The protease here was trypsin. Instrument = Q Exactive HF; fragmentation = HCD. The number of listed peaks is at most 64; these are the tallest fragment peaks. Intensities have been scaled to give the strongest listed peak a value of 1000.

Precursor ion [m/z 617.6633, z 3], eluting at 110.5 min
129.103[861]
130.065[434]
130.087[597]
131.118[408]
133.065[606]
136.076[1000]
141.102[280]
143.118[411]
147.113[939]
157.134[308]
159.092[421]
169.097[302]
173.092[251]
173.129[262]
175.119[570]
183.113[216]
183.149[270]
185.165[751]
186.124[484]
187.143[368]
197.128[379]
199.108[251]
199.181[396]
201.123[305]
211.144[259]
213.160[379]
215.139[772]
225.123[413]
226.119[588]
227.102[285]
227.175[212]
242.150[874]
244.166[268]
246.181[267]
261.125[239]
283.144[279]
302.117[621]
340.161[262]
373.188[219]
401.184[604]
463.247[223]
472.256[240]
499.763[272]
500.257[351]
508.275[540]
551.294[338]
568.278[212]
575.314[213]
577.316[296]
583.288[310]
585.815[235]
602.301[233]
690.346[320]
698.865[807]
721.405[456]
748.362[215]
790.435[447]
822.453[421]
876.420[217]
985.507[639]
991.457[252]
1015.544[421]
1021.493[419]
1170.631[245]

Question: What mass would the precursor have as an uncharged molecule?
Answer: 1849.968 Da [(m/z − 1.00728) × 3].

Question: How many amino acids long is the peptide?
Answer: A total of 16 residues.

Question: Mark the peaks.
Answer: 175.119 -> y1, 551.294 -> y5, 721.405 -> y7, 822.453 -> y8, 985.507 -> y9, 1170.631 -> y10, 585.815 -> y10^2+, 698.865 -> y12^2+, 242.150 -> b2, 690.346 -> y12-NH3^2+, 225.123 -> b2-NH3, 136.076 -> Imm-Y

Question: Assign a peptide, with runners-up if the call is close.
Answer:
1. IQVNPEK(+57.02)YTGIATGFR (confidence 0.90)

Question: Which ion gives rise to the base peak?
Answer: The peak at m/z 136.076 belongs to Imm-Y, i.e. the immonium ion of tyrosine.

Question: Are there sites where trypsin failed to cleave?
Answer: The peptide contains none.

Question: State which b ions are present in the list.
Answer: b2.

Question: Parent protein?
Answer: Phosphate carrier protein, mitochondrial (F01G4.6, P40614, Caenorhabditis elegans), residues 71 to 86; it is shared, with other genes numbering 1.